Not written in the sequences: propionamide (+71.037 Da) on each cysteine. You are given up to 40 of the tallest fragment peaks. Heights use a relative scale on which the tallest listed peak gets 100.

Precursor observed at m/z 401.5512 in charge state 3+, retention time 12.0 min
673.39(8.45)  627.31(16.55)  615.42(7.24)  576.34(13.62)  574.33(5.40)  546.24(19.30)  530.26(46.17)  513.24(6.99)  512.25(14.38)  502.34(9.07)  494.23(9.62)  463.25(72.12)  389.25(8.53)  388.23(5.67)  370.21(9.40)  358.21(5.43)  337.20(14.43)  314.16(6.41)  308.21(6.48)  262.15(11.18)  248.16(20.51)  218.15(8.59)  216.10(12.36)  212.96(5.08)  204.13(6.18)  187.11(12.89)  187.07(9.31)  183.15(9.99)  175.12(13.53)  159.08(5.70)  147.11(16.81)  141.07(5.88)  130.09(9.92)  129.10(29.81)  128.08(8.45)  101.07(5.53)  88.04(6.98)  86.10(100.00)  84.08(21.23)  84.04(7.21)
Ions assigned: 147.11 [y1+ +K], 248.16 [y2+ +T], 463.25 [y4+ +SQ], 576.34 [y5+ +I], 673.39 [y6+ +P], 337.20 [y6++], 530.26 [b5+], 627.31 [b6+ +P], 314.16 [b6++], 129.10 [y1-H2O+], 130.09 [y1-NH3+], 358.21 [y3-H2O+], 512.25 [b5-H2O+], 141.07 [int GT-H2O], 159.08 [int GT], 216.10 [int SQ], 84.04 [immonium Q-NH3], 84.08 [immonium K-NH3], 86.10 [immonium L/I], 88.04 [immonium D], 101.07 [immonium Q]
ID: KQGTDPISQTK 99%
Calculated monoisotopic mass: 1201.6303 Da | Error: +1.2 ppm | Explained intensity: 72% | Bonds covered: 5 of 10 | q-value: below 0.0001 | From protein: Kinesin light chain 4 (KLC4, Q2HJJ0) | Residues: 492-502

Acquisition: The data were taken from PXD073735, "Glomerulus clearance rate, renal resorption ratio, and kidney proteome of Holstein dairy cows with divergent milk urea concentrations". The origin of the sample is Bos taurus. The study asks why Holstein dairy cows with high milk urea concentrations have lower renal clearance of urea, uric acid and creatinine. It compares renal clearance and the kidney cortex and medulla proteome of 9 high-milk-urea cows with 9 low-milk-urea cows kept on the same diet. Conditions of this sample: strain: German Holstein; material: kidney cortex and medulla; medium: total mixed ration, 15% crude protein. For digestion, trypsin was used. Analysis was carried out on Q Exactive HF.